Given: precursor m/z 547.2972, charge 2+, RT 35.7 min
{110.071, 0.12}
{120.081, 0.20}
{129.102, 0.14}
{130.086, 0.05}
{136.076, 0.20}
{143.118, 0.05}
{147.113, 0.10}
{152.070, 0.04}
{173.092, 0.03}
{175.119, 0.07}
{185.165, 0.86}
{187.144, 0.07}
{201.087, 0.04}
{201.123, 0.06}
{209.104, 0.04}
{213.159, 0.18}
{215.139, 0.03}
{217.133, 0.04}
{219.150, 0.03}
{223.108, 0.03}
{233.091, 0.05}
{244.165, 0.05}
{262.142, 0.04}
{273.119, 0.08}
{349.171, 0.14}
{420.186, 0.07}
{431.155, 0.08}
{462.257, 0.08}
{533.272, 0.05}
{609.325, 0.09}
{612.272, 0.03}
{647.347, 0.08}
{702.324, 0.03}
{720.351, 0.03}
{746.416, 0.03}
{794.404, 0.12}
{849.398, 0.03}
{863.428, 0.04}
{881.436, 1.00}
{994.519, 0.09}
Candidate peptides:
  VISGQFLSDK (0.99)
Mods: none; Elemental formula: C49H80N12O16; Precursor error: -1.5 ppm; Bond coverage: 8 of 9; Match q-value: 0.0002; Observed mass: 1092.580 Da; Order not fixed by the main ion series: G4-Q5
Annotation:
{110.071, 0.12} = none
{120.081, 0.20} = immonium F
{129.102, 0.14} = y_1-H2O
{130.086, 0.05} = y_1-NH3
{136.076, 0.20} = none
{143.118, 0.05} = none
{147.113, 0.10} = y_1
{152.070, 0.04} = none
{173.092, 0.03} = none
{175.119, 0.07} = none
{185.165, 0.86} = a_2
{187.144, 0.07} = none
{201.087, 0.04} = none
{201.123, 0.06} = IS internal
{209.104, 0.04} = none
{213.159, 0.18} = b_2
{215.139, 0.03} = none
{217.133, 0.04} = none
{219.150, 0.03} = none
{223.108, 0.03} = none
{233.091, 0.05} = none
{244.165, 0.05} = none
{262.142, 0.04} = y_2
{273.119, 0.08} = SGQ internal
{349.171, 0.14} = y_3
{420.186, 0.07} = SGQF internal
{431.155, 0.08} = none
{462.257, 0.08} = y_4
{533.272, 0.05} = none
{609.325, 0.09} = y_5
{612.272, 0.03} = none
{647.347, 0.08} = none
{702.324, 0.03} = none
{720.351, 0.03} = y_6-NH3
{746.416, 0.03} = none
{794.404, 0.12} = y_7
{849.398, 0.03} = none
{863.428, 0.04} = y_8-H2O
{881.436, 1.00} = y_8
{994.519, 0.09} = y_9

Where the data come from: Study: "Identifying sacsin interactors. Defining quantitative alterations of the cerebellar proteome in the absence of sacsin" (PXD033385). The study covers Homo sapiens and Mus musculus. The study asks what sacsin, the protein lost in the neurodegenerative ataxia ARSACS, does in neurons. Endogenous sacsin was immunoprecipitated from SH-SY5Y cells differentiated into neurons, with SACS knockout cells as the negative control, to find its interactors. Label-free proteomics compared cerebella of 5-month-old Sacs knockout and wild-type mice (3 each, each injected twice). Sample details: strain: C57BL/6; material: cerebellum; genotype: wild type; extract: whole tissue lysate (8 M urea); method: Orbitrap Exploris 480. Proteins were cut into peptides with trypsin. Ion dissociation was performed by HCD.